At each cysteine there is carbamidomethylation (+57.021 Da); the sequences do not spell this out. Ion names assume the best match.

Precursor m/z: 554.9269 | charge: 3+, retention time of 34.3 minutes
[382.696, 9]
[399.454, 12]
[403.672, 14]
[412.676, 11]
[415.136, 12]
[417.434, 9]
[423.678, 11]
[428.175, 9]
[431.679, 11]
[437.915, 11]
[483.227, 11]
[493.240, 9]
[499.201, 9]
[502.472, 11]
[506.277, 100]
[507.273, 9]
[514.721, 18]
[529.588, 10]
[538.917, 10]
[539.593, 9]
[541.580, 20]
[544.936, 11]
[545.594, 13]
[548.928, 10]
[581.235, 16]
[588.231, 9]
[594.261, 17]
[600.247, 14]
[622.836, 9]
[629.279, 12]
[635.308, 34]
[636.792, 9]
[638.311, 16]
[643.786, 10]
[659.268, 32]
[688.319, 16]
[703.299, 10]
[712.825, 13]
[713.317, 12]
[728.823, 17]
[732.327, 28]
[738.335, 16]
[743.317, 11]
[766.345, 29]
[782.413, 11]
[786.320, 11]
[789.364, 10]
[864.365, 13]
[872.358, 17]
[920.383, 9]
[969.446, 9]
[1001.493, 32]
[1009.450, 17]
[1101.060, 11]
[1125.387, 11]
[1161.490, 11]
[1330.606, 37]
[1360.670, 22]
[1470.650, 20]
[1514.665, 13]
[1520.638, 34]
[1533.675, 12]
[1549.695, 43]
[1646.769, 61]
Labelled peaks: 506.277 -> y4, 1549.695 -> y13, 659.268 -> y5, 766.345 -> y13-H2O++, 1470.650 -> b13-H2O, 738.335 -> y12-NH3++, 403.672 -> y6++, 548.928 -> prec-H2O+++, 643.786 -> b11-H2O++, 636.792 -> y10-H2O++, 920.383 -> y7
Suggested sequence: LGDSKLENFEFSPR with an aluminium ion in place of three protons (+23.958 Da) (unlocalised)
Est. probability: 40%
Other contenders: none of these, 60%
Observed mass: 1661.759 Da

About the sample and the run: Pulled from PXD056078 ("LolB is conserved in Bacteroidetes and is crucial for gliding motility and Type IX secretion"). The origin of the sample is Flavobacterium johnsoniae. Outer membrane fractions of Flavobacterium johnsoniae wild type and lolA1 or lolB1 deletion strains grown in rich CYE medium were compared by label-free proteomics. The aim was to see which outer membrane proteins and lipoproteins, especially gliding and Type IX secretion components, depend on LolA1 and LolB1. Proteins were subjected to digestion with trypsin. The spectra were recorded on timsTOF Pro.